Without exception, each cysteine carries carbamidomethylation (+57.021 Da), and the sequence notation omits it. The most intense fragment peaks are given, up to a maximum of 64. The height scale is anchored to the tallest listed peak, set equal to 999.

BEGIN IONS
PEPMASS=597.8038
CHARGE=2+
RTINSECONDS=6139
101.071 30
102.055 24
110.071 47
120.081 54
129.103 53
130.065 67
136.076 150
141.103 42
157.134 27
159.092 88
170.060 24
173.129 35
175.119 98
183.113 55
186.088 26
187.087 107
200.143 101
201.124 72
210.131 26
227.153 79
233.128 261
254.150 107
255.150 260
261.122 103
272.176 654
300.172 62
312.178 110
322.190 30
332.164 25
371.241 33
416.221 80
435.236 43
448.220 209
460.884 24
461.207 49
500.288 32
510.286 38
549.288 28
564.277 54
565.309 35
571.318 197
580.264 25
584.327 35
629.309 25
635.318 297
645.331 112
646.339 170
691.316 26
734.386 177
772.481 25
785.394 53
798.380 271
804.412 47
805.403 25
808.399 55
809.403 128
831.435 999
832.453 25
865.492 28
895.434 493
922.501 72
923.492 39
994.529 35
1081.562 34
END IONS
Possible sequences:
- WIPYAELM[Oxidation]R - 99%
PTMs: oxidation on M8
Formula: C56H83N13O14S
Calculated monoisotopic mass: 1193.5903 Da
Share of listed intensity explained: 58%
Backbone bonds with an ion: 6 of 8
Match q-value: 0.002
Protein: 4-hydroxybenzoate polyprenyltransferase, mitochondrial (COQ2, P32378)
Protein's organism: Saccharomyces cerevisiae
Order taken from the database: W1-I2, L7-M8
Interpreted peaks: 175.119 is y1 +R, 435.236 is y3 +LM[Oxidation], 564.277 is y4 +E, 635.318 is y5 +A, 798.380 is y6 +Y, 895.434 is y7 +P, 448.220 is y7²⁺, 300.172 is b2 +WI, 371.241 is y3-CH4SO, 571.318 is y5-CH4SO, 734.386 is y6-CH4SO, 831.435 is y7-CH4SO, 416.221 is y7-CH4SO²⁺, 272.176 is a2, 461.207 is internal AELM[Oxidation], 102.055 is E immonium, 136.076 is Y immonium, 159.092 is W immonium

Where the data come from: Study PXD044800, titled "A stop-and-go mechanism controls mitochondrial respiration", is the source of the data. Sampled organism(s): Saccharomyces cerevisiae. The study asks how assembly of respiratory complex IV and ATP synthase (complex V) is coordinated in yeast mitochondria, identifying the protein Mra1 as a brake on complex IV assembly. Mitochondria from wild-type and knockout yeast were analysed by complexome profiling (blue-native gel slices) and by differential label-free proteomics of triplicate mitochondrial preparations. The sample: material: mitochondria. Cleaved with trypsin. Spectra from Orbitrap Exploris 480.